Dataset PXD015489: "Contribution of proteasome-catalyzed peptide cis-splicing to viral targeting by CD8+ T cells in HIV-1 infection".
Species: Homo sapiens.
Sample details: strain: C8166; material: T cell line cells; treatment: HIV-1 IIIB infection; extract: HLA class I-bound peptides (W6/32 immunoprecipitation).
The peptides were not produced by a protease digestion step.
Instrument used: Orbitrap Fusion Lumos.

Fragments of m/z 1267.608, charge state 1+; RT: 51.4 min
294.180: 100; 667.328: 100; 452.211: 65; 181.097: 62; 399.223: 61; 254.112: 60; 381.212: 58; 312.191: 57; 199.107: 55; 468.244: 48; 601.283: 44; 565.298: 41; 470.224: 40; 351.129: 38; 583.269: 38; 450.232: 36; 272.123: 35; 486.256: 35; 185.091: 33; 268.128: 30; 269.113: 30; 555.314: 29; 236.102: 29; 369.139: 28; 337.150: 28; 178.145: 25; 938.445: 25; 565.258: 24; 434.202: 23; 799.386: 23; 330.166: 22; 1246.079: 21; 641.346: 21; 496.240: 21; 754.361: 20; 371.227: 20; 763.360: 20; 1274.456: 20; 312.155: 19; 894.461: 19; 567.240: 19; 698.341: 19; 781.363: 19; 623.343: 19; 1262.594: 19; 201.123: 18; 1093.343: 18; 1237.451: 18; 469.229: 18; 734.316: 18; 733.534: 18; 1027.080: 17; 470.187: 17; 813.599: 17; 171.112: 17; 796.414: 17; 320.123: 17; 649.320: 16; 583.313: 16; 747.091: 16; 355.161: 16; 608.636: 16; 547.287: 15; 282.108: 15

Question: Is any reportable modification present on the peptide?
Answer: No, none.

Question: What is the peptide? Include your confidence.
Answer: LTDPSSPTISSY
Est. probability: 0.99
Alternative assignments: none

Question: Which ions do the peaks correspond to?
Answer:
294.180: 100 internal PTI-H2O; 667.328: 100 y6; 452.211: 65 ?; 181.097: 62 ?; 399.223: 61 internal SPTI; 254.112: 60 internal PSS-H2O; 381.212: 58 ?; 312.191: 57 internal PTI; 199.107: 55 ?; 468.244: 48 ?; 601.283: 44 b6; 565.298: 41 ?; 470.224: 40 internal PSSPT; 351.129: 38 ?; 583.269: 38 b6-H2O; 450.232: 36 ?; 272.123: 35 internal PSS; 486.256: 35 internal PTISS; 185.091: 33 ?; 268.128: 30 ?; 269.113: 30 y2; 555.314: 29 ?; 236.102: 29 ?; 369.139: 28 ?; 337.150: 28 ?; 178.145: 25 ?; 938.445: 25 y9; 565.258: 24 ?; 434.202: 23 ?; 799.386: 23 b8; 330.166: 22 b3; 1246.079: 21 ?; 641.346: 21 ?; 496.240: 21 ?; 754.361: 20 y7; 371.227: 20 ?; 763.360: 20 ?; 1274.456: 20 ?; 312.155: 19 ?; 894.461: 19 b9-H2O; 567.240: 19 ?; 698.341: 19 b7; 781.363: 19 ?; 623.343: 19 ?; 1262.594: 19 ?; 201.123: 18 ?; 1093.343: 18 ?; 1237.451: 18 ?; 469.229: 18 y4; 734.316: 18 ?; 733.534: 18 ?; 1027.080: 17 ?; 470.187: 17 ?; 813.599: 17 ?; 171.112: 17 ?; 796.414: 17 ?; 320.123: 17 ?; 649.320: 16 y6-H2O; 583.313: 16 ?; 747.091: 16 ?; 355.161: 16 ?; 608.636: 16 ?; 547.287: 15 ?; 282.108: 15 ?

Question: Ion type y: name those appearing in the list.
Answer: y2, y4, y6, y7 and y9.

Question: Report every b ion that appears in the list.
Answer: b3, b6, b7 and b8.

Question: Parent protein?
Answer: Spindle and kinetochore-associated protein 3 (SKA3, Q8IX90), residues 341 to 352.

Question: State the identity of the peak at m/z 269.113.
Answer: m/z 269.113 is y2: the last 2 residues (SY), charge 1+.